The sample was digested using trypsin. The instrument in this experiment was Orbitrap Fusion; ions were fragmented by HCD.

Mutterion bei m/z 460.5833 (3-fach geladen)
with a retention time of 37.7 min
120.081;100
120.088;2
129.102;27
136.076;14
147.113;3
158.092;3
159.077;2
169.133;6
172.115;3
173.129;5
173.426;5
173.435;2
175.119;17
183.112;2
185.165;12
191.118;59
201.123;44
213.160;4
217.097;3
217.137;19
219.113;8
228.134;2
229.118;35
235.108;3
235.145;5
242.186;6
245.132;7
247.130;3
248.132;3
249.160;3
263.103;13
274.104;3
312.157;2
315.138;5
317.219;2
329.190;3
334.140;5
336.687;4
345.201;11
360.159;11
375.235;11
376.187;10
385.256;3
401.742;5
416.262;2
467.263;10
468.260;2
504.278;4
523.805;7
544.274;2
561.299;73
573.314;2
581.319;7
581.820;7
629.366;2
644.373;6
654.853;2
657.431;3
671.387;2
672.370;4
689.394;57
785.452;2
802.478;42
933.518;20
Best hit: AFDLMLKGESIR (prob. 99%)
PTMs: none | Molecular formula: C61H102N16O18S | Monoisotopic mass: 1378.7279 Da | Intensity explained: 83% | Measured neutral mass: 1378.728 Da | Residues whose order the peaks leave open: S10-I11
Matched peaks: 120.08: immonium F, 561.30: y5, 191.12: a2, 689.39: y6, 201.12: SI internal, 802.48: y7, 229.12: DL internal, 933.52: y8, 217.14: LM-CO internal, 175.12: y1, 263.10: FD internal, 360.16: DLM internal, 375.24: y3, 345.20: y6²⁺, 376.19: FDL internal, 467.26: y8²⁺, 219.11: b2, 523.81: y9²⁺, 581.82: y10²⁺ isotope, 245.13: LM internal, 581.32: y10²⁺, 242.19: LK internal, 173.13: SI-CO internal, 334.14: b3, 401.74: y7²⁺, 672.37: y6-NH3, 504.28: y4, 336.69: y6-NH3²⁺, 274.10: GES internal, 235.11: FD-CO internal, 158.09: y1-NH3, 785.45: y7-NH3, 183.11: SI-H2O internal, 544.27: y5-NH3, 671.39: y6-H2O, 654.85: y11²⁺